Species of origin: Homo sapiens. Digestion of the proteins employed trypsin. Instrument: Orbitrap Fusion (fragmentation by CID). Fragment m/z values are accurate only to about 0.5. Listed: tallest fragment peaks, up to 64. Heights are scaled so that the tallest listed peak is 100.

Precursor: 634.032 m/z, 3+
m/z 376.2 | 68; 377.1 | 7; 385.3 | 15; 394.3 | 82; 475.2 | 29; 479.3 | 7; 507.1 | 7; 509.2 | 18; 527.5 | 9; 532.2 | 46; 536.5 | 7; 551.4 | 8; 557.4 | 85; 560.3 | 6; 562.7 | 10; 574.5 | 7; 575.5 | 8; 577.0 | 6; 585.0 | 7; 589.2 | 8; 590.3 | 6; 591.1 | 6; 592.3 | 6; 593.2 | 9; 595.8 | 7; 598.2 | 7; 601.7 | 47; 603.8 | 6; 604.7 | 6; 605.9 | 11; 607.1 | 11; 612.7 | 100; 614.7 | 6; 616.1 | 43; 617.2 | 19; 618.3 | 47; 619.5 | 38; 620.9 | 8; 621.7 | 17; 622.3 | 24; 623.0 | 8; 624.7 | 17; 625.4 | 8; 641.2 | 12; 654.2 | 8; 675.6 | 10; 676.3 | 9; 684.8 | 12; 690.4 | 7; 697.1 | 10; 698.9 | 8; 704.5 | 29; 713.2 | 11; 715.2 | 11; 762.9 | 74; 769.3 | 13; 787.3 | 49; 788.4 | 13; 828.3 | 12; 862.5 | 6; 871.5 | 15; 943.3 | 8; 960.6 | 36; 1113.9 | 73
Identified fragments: y1 (376.2), y1+i (377.1), y6-H2O^2 (385.3), y6^2 (394.3), y2 (475.2), y7^2 (479.3), y3 (532.2), b7^2 (557.4), y9^2 (593.2), b8^2 (605.9), b9^2 (641.2), b10-NH3^2 or b10-H2O^2 (676.3), b10^2 (684.8), y5 (690.4), b11^2 (713.2), b4 (715.2), b12^2 (762.9), y6-H2O (769.3), y6 (787.3), y6+i (788.4), b5 (828.3), b6 (943.3)
Peptide: (tmt)-EDLQLDK(ac)PASGVK(tmt) - 99%
Modifications: a TMT 6/10/11-plex tag on the N-terminus, acetylation on K7 and a TMT 6/10/11-plex tag on K13
Molecular formula: C78[13C]8H144N18[15N]2O27
Monoisotopic mass: 1899.0719 Da
Matched intensity: 45%
Taxon: Homo sapiens
Observed mass: 1899.074 Da
Order not fixed by the main ion series: E1-Q4